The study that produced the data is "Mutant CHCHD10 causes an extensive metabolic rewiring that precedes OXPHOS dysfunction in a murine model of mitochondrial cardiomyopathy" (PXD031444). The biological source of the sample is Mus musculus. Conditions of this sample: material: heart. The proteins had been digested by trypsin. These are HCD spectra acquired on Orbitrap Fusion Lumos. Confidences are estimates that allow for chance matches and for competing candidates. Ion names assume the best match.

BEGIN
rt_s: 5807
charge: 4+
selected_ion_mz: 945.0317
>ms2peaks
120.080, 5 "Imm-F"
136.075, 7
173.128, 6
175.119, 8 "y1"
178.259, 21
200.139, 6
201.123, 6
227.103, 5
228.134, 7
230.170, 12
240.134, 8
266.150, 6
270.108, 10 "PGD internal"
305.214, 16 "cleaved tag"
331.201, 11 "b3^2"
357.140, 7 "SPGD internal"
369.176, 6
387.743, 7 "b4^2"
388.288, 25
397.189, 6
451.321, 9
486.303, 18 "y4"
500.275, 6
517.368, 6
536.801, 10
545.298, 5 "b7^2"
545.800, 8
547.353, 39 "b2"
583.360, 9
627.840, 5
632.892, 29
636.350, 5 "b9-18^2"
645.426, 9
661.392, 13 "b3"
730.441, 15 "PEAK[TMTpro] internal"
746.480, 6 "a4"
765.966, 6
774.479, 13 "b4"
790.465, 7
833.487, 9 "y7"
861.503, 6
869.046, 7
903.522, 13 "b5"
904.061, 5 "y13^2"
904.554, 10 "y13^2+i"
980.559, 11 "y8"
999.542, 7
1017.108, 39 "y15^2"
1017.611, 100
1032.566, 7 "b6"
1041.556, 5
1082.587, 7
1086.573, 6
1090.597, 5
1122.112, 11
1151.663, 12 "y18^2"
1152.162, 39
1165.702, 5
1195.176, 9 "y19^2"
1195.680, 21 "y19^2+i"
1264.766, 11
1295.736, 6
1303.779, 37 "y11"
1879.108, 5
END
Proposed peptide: NK[TMTpro]NLEEGVTVSPGDPEAK[TMTpro]PLIFTFVPTLR
Est. probability: 99%
Close rivals: none
PTMs: a TMTpro tag on K2 and a TMTpro tag on K18
Molecular formula: C160[13C]14H280N38[15N]4O50
Calculated monoisotopic mass: 3776.1010 Da
Precursor error: -0.9 ppm
Share of listed intensity explained: 44%
Backbone bonds with an ion: 15 of 28
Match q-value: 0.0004
Source protein: Isoform 4 of Muscular LMNA-interacting protein (Mlip, Q5FW52-4)
Neutral mass: 3776.098 Da
Residues the ladder does not order: N1-K2, V8-V10, P12-D14, P15-E16, A17-K18, P19-I21, T23-V25, P26-L28